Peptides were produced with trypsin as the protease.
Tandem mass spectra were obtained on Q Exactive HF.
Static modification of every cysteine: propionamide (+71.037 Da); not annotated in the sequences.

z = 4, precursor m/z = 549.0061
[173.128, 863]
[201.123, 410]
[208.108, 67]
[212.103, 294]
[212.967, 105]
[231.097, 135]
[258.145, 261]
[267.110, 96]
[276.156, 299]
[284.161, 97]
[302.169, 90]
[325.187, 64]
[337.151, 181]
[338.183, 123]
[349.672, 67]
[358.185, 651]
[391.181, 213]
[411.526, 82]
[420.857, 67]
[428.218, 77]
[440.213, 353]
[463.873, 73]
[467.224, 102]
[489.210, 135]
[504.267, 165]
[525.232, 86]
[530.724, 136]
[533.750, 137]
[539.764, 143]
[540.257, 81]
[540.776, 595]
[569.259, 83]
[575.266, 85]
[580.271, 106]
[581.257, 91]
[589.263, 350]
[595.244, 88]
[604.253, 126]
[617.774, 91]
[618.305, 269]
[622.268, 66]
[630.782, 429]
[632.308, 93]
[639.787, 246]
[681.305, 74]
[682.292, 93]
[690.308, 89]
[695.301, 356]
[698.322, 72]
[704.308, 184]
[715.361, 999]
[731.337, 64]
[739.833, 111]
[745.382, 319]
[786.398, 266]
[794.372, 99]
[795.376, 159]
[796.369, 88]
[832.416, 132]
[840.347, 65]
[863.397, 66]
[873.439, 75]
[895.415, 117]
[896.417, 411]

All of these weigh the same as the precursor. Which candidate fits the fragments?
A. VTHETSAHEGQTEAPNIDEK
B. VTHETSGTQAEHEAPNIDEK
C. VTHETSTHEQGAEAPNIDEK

Option A. The b and y ions that match come to 16 for A, 13 for B and 13 for C.

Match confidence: 0.99
Ion assignments:
276.156	y2
391.181	y3
504.267	y4
618.305	y5
715.361	y6
358.185	y6^2+
786.398	y7
201.123	b2
338.183	b3
467.224	b4
863.397	b8
525.232	b10^2+
589.263	b11^2+
639.787	b12^2+
704.308	b13^2+
739.833	b14^2+
258.145	y2-18
349.672	y6-17^2+
630.782	b12-18^2+
695.301	b13-18^2+
173.128	a2
212.103	internal-PN
231.097	internal-ET
267.110	internal-HE
325.187	internal-PNI
440.213	internal-PNID
569.259	internal-PNIDE